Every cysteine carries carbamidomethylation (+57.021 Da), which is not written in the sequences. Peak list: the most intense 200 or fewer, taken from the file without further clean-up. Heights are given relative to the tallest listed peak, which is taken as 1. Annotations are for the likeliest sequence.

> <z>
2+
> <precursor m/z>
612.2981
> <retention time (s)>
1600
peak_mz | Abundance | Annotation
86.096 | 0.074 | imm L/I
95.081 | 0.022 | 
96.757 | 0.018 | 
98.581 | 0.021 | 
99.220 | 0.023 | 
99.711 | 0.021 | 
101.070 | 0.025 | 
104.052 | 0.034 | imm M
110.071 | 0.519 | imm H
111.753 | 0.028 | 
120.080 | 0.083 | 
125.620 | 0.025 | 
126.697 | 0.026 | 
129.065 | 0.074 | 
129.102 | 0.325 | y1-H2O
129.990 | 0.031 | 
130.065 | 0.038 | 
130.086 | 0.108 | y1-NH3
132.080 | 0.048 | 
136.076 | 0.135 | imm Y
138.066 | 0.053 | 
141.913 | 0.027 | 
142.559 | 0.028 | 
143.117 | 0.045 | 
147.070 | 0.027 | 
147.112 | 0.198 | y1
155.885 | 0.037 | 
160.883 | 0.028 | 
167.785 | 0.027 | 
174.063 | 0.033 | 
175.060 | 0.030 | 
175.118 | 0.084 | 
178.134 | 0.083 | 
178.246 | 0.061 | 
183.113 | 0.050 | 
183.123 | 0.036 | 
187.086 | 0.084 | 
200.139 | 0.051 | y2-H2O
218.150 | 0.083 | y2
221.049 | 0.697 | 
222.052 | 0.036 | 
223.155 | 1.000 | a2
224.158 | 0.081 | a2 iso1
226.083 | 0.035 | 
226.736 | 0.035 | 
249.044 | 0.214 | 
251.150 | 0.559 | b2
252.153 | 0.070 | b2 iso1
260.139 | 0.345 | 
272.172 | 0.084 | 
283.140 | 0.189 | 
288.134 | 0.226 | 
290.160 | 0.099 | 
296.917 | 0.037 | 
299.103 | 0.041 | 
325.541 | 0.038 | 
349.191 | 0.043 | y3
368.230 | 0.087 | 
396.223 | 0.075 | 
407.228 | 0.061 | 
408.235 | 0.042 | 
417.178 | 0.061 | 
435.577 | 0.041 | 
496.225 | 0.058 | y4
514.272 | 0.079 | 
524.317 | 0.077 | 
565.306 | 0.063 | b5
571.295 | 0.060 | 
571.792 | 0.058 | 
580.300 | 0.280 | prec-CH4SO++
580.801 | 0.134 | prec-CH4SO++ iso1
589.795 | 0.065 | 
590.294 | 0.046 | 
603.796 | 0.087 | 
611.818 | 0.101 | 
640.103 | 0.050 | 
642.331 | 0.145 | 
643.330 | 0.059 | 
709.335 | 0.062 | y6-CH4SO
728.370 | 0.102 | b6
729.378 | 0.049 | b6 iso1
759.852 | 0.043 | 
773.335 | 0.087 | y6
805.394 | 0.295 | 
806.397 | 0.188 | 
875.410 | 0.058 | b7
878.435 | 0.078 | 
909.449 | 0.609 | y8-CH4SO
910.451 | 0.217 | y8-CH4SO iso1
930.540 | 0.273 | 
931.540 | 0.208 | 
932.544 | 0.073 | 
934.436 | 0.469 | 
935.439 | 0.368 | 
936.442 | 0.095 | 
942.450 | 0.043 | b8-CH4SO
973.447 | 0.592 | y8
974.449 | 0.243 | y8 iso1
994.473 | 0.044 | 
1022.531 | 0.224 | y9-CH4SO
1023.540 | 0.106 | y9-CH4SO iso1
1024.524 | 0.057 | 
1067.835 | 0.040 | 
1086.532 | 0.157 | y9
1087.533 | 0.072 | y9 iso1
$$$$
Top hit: HITVNYM[+15.9949]MAK
How sure: 99%
PTMs: oxidation on M7 | Error: -1.8 ppm | Bond coverage: 8 of 9 | Observed mass: 1222.582 Da
Likely also present: TWEYQNQPR/2 at m/z 611.28, with 175.118 = y1; 272.172 = y2; 288.134 = b2; 417.178 = b3; 514.272 = y4; 642.331 = y5; 805.394 = y6; 934.436 = y7

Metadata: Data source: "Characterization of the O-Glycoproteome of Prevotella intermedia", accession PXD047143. Sample organism: Prevotella intermedia ATCC 25611 = DSM 20706. Experimental condition: strain: ATCC 25611. The digesting enzyme was trypsin. MS used: Orbitrap Fusion Lumos.